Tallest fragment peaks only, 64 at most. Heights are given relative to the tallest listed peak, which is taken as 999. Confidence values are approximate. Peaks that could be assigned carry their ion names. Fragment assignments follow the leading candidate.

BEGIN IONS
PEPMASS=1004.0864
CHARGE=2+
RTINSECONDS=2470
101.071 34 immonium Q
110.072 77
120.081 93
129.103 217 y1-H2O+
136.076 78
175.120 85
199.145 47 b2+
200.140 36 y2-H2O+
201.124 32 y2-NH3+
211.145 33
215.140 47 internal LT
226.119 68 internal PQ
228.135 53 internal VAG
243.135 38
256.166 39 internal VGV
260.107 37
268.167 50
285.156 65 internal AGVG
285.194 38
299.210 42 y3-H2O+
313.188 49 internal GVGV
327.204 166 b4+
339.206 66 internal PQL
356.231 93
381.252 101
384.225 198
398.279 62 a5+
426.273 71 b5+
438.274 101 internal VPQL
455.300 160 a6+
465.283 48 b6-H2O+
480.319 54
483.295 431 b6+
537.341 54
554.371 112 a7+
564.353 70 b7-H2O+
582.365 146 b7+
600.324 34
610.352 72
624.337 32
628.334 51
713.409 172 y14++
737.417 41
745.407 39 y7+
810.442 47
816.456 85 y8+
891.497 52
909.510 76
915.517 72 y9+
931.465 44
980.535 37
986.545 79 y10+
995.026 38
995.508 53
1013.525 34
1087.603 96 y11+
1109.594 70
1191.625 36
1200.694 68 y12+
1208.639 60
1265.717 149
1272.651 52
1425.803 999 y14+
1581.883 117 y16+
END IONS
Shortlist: {"VVAGVGVPQLTAVAEVAEVAK": 0.98}
Elemental formula: C90H155N23O28
Calculated monoisotopic mass: 2006.1412 Da
Error: +8.5 ppm
Protein match: Inosine-5'-monophosphate dehydrogenase (guaB, Q6M0Y5)
Taxon: Methanococcus maripaludis
Order taken from the database: A3-G4, P8-Q9, E15-K21

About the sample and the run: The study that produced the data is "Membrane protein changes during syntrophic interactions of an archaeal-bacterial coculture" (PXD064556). Species listed for the study: Nitratidesulfovibrio vulgaris str. Hildenborough and Methanococcus maripaludis S2. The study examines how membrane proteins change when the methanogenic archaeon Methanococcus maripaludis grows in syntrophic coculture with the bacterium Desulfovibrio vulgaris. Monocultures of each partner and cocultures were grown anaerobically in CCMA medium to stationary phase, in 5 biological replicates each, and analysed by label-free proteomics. The sample: material: whole cells; medium: CCMA medium, anaerobic, 37 °C; time: stationary phase. The proteins underwent trypsin digestion. The mass spectrometer used was Orbitrap Exploris 480, with HCD as the fragmentation method.